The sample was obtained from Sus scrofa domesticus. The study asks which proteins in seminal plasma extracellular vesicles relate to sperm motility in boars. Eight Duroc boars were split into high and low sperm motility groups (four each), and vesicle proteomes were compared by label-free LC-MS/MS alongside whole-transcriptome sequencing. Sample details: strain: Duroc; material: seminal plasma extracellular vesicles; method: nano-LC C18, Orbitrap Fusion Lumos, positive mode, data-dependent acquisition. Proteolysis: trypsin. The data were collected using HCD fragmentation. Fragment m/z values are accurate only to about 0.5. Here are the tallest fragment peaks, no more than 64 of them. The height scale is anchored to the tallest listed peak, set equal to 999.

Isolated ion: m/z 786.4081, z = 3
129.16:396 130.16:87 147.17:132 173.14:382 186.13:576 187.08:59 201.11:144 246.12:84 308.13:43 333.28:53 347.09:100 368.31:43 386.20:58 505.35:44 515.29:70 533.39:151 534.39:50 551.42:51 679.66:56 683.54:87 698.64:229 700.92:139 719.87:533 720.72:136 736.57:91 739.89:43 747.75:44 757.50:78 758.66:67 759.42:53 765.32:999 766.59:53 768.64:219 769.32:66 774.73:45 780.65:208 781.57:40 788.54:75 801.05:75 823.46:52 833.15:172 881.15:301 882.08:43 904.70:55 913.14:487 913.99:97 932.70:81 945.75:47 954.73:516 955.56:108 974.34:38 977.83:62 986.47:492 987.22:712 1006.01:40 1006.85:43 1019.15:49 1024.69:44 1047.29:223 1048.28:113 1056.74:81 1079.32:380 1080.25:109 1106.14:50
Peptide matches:
- SLGKFC(cam)EGLSILNRGSSGM(ox)TVK	very strong, 99%
Formula: C99H169N29O33S2 | Cleavages seen: 14 of 21 | Neutral mass: 2356.202 Da | Order taken from the database: S1-L2, S10-R14, G15-S17
Annotated peaks: 147.17 y1 +K, 246.12 y2 +V, 551.42 y5 +GM(ox)T, 683.54 y13²⁺, 739.89 y14²⁺ +L, 768.64 y15²⁺ +G, 833.15 y16²⁺ +E, 913.14 y17²⁺ +C(cam), 986.47 y18²⁺ +F, 700.92 y19³⁺ +K, 719.87 y20³⁺ +G, 201.11 b2 +SL, 386.20 b4 +GK, 533.39 b5 +F, 788.54 b14²⁺, 932.70 b18²⁺, 1006.01 b19²⁺ +M(ox), 1056.74 b20²⁺ +T, 1106.14 b21²⁺ +V, 129.16 y1-H2O, 765.32 y8-NH3, 368.31 b4-H2O, 515.29 b5-H2O, 173.14 a2, 505.35 a5, 347.09 y3 or b6²⁺, 1079.32 y20²⁺ or b10, 780.65 parent-H2O³⁺, 534.39 b5 M+1